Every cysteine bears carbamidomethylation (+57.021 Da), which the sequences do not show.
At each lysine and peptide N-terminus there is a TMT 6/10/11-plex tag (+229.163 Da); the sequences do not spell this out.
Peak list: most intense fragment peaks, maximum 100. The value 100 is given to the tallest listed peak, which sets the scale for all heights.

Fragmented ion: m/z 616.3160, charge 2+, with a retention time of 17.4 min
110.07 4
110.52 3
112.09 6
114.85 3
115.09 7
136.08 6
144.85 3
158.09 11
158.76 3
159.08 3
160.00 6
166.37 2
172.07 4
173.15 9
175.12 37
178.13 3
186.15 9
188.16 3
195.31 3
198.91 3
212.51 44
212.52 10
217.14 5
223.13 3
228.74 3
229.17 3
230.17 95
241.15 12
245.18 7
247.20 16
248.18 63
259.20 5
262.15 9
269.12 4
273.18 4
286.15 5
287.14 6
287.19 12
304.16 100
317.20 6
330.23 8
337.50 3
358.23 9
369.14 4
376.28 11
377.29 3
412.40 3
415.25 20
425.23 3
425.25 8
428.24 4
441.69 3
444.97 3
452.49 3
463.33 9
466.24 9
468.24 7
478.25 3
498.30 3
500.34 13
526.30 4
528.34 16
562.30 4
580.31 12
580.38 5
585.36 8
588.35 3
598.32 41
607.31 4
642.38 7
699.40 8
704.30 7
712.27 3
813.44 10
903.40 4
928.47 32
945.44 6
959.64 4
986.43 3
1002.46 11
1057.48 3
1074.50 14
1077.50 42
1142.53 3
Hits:
1. GAGIGGGNDER (prob. 0.50)
2. GAGLGGGNDER (prob. 0.50)
Precursor neutral mass: 1230.617 Da
Matched peaks (first sequence): 175.12 (y1+) | 304.16 (y2+) | 704.30 (y7+) | 945.44 (y10+) | 287.19 (b1+) | 358.23 (b2+) | 415.25 (b3+) | 528.34 (b4+) | 585.36 (b5+) | 642.38 (b6+) | 699.40 (b7+) | 813.44 (b8+) | 928.47 (b9+) | 158.09 (y1-NH3+) | 286.15 (y2-H2O+) | 287.14 (y2-NH3+) | 259.20 (a1+) | 330.23 (a2+) | 500.34 (a4+) | 607.31 (parent-H2O++) | 172.07 (internal GGG) | 112.09 (imm R-NH3) | 230.17 (intact tag)

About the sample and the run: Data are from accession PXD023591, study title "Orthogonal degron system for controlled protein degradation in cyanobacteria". Sample from Synechococcus elongatus PCC 7942 = FACHB-805. The study installs and optimizes an orthogonal degron system for inducible, controlled protein degradation in the cyanobacterium Synechococcus elongatus PCC 7942. Proteome-wide effects were assessed by TMT-labelled quantitative proteomics comparing uninduced cultures with cultures induced for 2 h and 4 h, three replicates each, all multiplexed in one run. Sample conditions: strain: PCC 7942; method: TMT labelling, nanoLC-MS/MS Q Exactive HF-X, HCD DDA; mixed conditions: uninduced, 2 h induced, 4 h induced degron system (3 replicates each). The digest was prepared with trypsin.